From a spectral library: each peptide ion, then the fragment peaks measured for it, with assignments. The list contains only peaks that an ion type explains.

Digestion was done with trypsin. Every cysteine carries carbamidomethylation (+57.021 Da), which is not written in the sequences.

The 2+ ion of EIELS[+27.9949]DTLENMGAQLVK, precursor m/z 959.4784
102.055, 0.18 a1
129.102, 0.16 y1-18
130.086, 0.06 y1-17
147.113, 0.30 y1
215.138, 1.00 a2
225.123, 0.49 b2-18
229.118, 0.05 LS[+27.9949] internal
243.134, 0.54 b2
246.181, 0.18 y2
314.097, 0.04 S[+27.9949]DT-18 internal
332.107, 0.05 S[+27.9949]DT internal
340.149, 0.13 ELS[+27.9949]-18 internal
344.144, 0.13 LS[+27.9949]D internal
354.164, 0.35 b3-18
358.160, 0.13 ELS[+27.9949] internal
359.264, 0.15 y3
370.207, 0.03 GAQL internal
372.175, 0.49 b3
445.191, 0.04 LS[+27.9949]DT internal
467.250, 0.06 b4-18
470.296, 0.06 y4-17
473.186, 0.11 ELS[+27.9949]D internal
485.258, 0.04 b4
487.322, 0.23 y4
558.360, 0.15 y5
582.275, 0.04 b5-18
615.380, 0.49 y6
746.419, 0.28 y7
798.348, 0.21 b7-18
816.355, 0.12 b7
860.463, 0.47 y8
971.499, 0.05 y9-18
972.483, 0.10 y9-17
989.506, 0.61 y9
1102.591, 0.44 y10
1203.640, 0.36 y11
1318.662, 0.41 y12
1415.673, 0.06 y13-18
1433.690, 0.55 y13
1546.776, 0.26 y14
1675.809, 0.16 y15
Chance of being right: 90%